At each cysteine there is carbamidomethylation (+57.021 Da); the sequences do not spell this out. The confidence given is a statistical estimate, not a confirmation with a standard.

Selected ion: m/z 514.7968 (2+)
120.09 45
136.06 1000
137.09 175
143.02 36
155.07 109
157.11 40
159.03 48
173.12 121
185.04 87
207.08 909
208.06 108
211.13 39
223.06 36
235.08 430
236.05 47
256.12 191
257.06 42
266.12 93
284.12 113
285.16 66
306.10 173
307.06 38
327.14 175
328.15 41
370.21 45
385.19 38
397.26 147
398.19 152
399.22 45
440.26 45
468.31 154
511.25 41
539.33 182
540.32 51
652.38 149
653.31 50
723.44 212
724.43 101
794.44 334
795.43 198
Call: AYAALAALEK[+8.0142]
P(correct): 99%
Modified residues: a heavy SILAC label on K10 | Molecular formula: C41[13C]6H77N9[15N]2O14 | Calculated mass: 1027.5793 Da | Cleavages seen: 8 of 9 | From protein: Interleukin enhancer-binding factor 3 (ILF3, Q12906) | Taxon: Homo sapiens
Annotation: 136.06 -> imm(Y), 155.07 -> y1, 207.08 -> a2, 235.08 -> b2, 266.12 -> y2-H2O, 284.12 -> y2, 306.10 -> b3, 327.14 -> y6^2+, 397.26 -> y3, 398.19 -> y8^2+, 468.31 -> y4, 539.33 -> y5, 540.32 -> y5 isotope, 652.38 -> y6, 653.31 -> y6 isotope, 723.44 -> y7, 724.43 -> y7 isotope, 794.44 -> y8, 795.43 -> y8 isotope

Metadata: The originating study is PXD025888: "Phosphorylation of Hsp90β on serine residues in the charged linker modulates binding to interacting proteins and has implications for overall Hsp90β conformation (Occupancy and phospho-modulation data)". Species: Homo sapiens. MS/MS acquired on Orbitrap Fusion. The fragment scans are low resolution (about ±0.5 m/z).